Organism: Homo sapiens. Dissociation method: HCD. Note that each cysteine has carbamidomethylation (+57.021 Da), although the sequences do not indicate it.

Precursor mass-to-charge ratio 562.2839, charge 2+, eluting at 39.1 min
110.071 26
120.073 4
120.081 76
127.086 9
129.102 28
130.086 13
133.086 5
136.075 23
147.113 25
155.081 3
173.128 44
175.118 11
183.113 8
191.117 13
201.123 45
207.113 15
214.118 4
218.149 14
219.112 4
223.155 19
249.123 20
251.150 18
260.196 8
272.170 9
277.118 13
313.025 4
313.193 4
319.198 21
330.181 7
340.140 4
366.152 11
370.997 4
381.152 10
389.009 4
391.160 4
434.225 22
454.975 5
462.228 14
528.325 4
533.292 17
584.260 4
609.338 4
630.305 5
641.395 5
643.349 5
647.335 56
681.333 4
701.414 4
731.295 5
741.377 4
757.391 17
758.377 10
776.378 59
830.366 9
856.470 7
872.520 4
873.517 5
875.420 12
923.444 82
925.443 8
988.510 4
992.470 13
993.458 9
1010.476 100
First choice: ISFENVDTAK, 0.99
Error: -2.2 ppm; Share of listed intensity explained: 68%; Bonds covered: 9 of 9; Protein match: Gamma-tubulin complex component 5 (TUBGCP5, Q96RT8); Precursor neutral mass: 1122.553 Da; Residues whose order the peaks leave open: none
Peak assignments: 120.081 immonium F; 129.102 y(1)-H2O; 130.086 y(1)-NH3; 147.113 y(1); 173.128 a(2); 183.113 b(2)-H2O; 201.123 b(2); 214.118 int(NV); 218.149 y(2); 249.123 int(FE-CO); 277.118 int(FE); 319.198 y(3); 330.181 b(3)-H2O; 391.160 int(FEN); 434.225 y(4); 462.228 y(8)++; 533.292 y(5); 630.305 y(6)-NH3; 647.335 y(6); 776.378 y(7); 923.444 y(8); 992.470 y(9)-H2O; 993.458 y(9)-NH3; 1010.476 y(9)